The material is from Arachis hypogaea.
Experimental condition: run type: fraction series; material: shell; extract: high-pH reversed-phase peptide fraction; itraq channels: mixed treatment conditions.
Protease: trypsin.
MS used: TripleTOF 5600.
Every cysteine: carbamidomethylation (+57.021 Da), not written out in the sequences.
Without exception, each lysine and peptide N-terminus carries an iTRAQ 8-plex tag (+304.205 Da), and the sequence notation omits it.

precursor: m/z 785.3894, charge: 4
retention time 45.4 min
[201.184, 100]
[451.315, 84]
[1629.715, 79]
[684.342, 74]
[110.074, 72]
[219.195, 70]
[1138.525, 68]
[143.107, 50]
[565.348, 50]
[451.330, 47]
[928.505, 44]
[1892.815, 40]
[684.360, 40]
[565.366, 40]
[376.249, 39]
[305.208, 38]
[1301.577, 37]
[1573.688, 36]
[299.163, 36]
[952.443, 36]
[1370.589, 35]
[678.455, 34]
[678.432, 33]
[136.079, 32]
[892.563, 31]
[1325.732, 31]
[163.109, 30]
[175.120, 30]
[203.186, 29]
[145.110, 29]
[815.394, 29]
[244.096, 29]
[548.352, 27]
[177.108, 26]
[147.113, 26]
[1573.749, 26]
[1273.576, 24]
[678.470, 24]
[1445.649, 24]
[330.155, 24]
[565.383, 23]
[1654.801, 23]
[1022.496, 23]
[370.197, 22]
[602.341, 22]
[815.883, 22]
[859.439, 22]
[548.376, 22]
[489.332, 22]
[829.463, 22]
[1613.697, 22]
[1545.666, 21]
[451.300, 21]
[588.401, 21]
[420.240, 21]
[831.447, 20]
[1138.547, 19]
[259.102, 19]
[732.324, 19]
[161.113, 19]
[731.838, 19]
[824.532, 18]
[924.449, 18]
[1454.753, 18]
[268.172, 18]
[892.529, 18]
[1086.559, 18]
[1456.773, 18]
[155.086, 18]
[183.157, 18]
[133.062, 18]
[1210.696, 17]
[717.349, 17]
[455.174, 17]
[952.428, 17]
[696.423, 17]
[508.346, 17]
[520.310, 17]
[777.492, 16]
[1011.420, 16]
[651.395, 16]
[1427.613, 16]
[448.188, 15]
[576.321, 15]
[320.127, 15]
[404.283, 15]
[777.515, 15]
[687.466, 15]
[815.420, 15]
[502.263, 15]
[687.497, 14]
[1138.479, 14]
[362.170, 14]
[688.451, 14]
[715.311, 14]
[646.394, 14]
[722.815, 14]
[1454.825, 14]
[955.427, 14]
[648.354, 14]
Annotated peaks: 451.315 -> y1, 565.366 -> y2, 678.455 -> y3, 777.515 -> y4, 892.529 -> y5, 684.342 -> b3, 815.394 -> b4, 952.443 -> b5, 1138.525 -> b7, 1301.577 -> b8, 1445.649 -> b10, 1573.688 -> b11, 1892.815 -> b14, 1370.589 -> b9-H2O, 1427.613 -> b10-H2O, 1613.697 -> b12-NH3, 1273.576 -> a8, 320.127 -> internal-GFD, 455.174 -> internal-DMHA, 110.074 -> imm(H)
Best hit: YTDMHADYSGQGFDQLLDVINK
Chance of being right: 99%
Modifications: only the fixed ones | Calculated monoisotopic mass: 3137.5589 Da | Mass error: -9.7 ppm | Intensity explained: 27% | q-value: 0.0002 | Protein: Bifunctional dihydrofolate reductase-thymidylate synthase (Ahy_B03g068074, A0A445A8S9) | Residues: 364-385 | Species: Arachis hypogaea | Residues the ladder does not order: Y1-D3, A6-D7, S9-G10, G12-D14, Q15-L17